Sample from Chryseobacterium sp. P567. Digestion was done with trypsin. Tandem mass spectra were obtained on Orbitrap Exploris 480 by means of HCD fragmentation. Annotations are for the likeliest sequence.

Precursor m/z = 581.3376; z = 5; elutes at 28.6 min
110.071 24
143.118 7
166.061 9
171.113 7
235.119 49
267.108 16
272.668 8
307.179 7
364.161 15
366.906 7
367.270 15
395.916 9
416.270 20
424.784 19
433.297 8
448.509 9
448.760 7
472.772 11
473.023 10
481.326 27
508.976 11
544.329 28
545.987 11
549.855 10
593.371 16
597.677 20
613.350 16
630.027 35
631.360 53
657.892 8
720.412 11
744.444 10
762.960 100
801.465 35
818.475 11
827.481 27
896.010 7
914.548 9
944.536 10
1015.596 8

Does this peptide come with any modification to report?
Yes. Modification(s): a TMT 6/10/11-plex tag on the N-terminus, a TMT 6/10/11-plex tag on K19 and a TMT 6/10/11-plex tag on K20.

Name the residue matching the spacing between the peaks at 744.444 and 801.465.
Peak-to-peak difference 57.021; matches glycine (G), residue mass 57.021.

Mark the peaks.
* 367.270 = y2 2+ +K[+229.1629]K[+229.1629]
* 424.784 = y3 2+ +D
* 481.326 = y4 2+ +I
* 549.855 = y5 2+ +H
* 366.906 = y5 3+
* 593.371 = y6 2+ +S
* 395.916 = y6 3+
* 657.892 = y7 2+ +E
* 762.960 = y9 2+ +PL
* 508.976 = y9 3+
* 827.481 = y10 2+ +E
* 896.010 = y11 2+ +H
* 597.677 = y11 3+
* 944.536 = y12 2+ +P
* 630.027 = y12 3+
* 720.412 = y15 3+ +GLT
* 416.270 = b2 +[+229.1629]-SV
* 544.329 = b3 +Q
* 631.360 = b4 +S
* 744.444 = b5 +I
* 801.465 = b6 +G
* 914.548 = b7 +L
* 1015.596 = b8 +T
* 818.475 = y10-H2O 2+
* 613.350 = b4-H2O
* 143.118 = IG-CO internal
* 171.113 = IG internal
* 235.119 = PH internal
* 267.108 = HE internal
* 364.161 = PHE internal
* 110.071 = imm(H)

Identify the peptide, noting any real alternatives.
[+229.1629]-SVQSIGLTPHEPLESHIDK[+229.1629]K[+229.1629]
Probability correct: 99%